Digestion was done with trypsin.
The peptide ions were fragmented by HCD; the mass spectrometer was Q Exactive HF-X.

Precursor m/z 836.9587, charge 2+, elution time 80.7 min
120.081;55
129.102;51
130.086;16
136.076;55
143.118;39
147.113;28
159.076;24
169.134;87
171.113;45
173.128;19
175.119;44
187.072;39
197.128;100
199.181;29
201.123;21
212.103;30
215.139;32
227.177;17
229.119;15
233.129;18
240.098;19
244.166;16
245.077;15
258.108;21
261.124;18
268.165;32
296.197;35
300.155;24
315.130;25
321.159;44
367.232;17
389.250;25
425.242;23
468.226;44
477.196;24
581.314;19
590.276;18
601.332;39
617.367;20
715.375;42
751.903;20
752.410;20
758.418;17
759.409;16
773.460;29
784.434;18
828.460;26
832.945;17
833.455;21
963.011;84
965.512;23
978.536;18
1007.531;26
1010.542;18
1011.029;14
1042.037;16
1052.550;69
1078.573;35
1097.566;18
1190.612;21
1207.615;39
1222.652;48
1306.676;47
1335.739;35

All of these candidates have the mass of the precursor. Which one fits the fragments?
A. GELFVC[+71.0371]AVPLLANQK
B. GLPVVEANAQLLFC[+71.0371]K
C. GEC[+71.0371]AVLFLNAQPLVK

B; GLPVVEANAQLLFC[+71.0371]K.

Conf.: 0.90
Fragment annotation: Imm-F (120.081), y1-H2O+ (129.102), y1-NH3+ (130.086), a2+ (143.118), y1+ (147.113), b2+ (171.113), b3+ (268.165), int. PVV (296.197), int. VEA (300.155), int. EAN (315.130), y2+ (321.159), b4+ (367.232), int. PVVE (425.242), y3+ (468.226), y4+ (581.314), y13++ (751.903), y13++ M+1 (752.410), b9-H2O+ (833.455), y8+ (1007.531), y9+ (1078.573), y10+ (1207.615), y11+ (1306.676), b13-NH3+ (1335.739)